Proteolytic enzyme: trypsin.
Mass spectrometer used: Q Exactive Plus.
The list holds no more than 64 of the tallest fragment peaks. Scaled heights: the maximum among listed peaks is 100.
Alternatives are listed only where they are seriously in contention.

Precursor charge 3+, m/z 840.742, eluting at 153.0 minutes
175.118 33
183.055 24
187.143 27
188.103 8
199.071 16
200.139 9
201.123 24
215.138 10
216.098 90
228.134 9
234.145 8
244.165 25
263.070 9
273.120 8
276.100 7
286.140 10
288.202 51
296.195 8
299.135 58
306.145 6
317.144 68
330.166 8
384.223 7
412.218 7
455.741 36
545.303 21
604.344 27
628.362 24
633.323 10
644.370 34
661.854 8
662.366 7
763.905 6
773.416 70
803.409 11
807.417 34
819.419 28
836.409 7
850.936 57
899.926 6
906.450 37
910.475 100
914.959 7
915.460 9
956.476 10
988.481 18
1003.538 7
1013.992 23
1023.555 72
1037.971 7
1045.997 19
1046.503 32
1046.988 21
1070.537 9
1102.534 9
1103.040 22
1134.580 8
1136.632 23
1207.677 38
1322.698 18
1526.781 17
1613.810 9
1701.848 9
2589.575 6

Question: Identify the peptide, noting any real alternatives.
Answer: TNTLDM[Oxidation]QSSGFDALLHEVQEIR (0.99)

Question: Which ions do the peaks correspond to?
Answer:
175.12 → y1
187.14 → internal TL-CO
188.10 → a2
199.07 → b2-NH3
200.14 → internal VQ-CO
215.14 → internal TL
216.10 → b2
228.13 → internal VQ
263.07 → internal DM[Oxidation]
276.10 → internal M[Oxidation]Q
288.20 → y2
299.14 → b3-H2O
317.14 → b3
330.17 → internal TLD
412.22 → b4-H2O
455.74 → y7 2+
545.30 → y4
604.34 → y10 2+
644.37 → y5
661.85 → y11 2+
763.91 → y13 2+
773.42 → y6
807.42 → y14 2+
850.94 → y15 2+
906.45 → y16-NH3 2+
910.48 → y7
914.96 → y16 2+
915.46 → y16 2+ 13C
956.48 → y17-CH4SO 2+
988.48 → y17 2+
1013.99 → y18-CH4SO 2+
1023.56 → y8
1046.00 → y18 2+
1046.50 → y18 2+ 13C
1070.54 → y19-CH4SO 2+
1102.53 → y19 2+
1103.04 → y19 2+ 13C
1136.63 → y9
1207.68 → y10
1322.70 → y11
1526.78 → y13
1613.81 → y14

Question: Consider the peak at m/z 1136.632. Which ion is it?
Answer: The peak at m/z 1136.632 is the ion y9, which here means the last 9 residues (LLHEVQEIR), charge 1+.

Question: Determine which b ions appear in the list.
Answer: b2 and b3.

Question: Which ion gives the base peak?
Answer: The annotation at m/z 910.475 is y7, which stands for the last 7 residues (HEVQEIR), charge 1+.

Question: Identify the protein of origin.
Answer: Transmembrane and coiled-coil domains protein 1 (Tmcc1, Q69ZZ6), residues 445 to 466.